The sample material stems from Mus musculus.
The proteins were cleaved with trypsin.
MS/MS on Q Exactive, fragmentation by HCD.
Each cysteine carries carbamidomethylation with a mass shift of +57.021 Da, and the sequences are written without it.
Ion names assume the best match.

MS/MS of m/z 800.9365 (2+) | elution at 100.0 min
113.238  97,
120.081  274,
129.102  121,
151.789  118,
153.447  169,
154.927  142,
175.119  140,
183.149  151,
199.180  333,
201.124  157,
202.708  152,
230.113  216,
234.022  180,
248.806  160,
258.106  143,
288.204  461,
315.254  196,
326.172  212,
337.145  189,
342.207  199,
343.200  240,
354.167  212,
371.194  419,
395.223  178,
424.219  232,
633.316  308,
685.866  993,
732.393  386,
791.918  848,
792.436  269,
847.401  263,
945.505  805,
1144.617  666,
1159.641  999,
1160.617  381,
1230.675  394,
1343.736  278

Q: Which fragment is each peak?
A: 175.119: y1 +R; 288.204: y2 +L; 633.316: y5 +TED; 732.393: y6 +V; 945.505: y8 +NV; 1159.641: y10 +TL; 1230.675: y11 +A; 258.106: b2 +QE; 371.194: b3 +L; 354.167: b3-NH3; 424.219: b4-H2O; 230.113: a2; 343.200: a3; 791.918: precursor-H2O 2+; 201.124: internal VT

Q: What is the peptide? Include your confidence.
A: QELATLNVVTEDLR, high, 99%

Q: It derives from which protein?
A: Scavenger receptor class A member 5 (Scara5, Q8K299), residues 275 to 288.

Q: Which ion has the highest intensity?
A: The peak at m/z 1159.641 is the ion y10, which here means the last 10 residues (TLNVVTEDLR), charge 1+.

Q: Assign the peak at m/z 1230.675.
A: Ion: y11. m/z: 1230.675. Corresponds to the last 11 residues (ATLNVVTEDLR), charge 1+.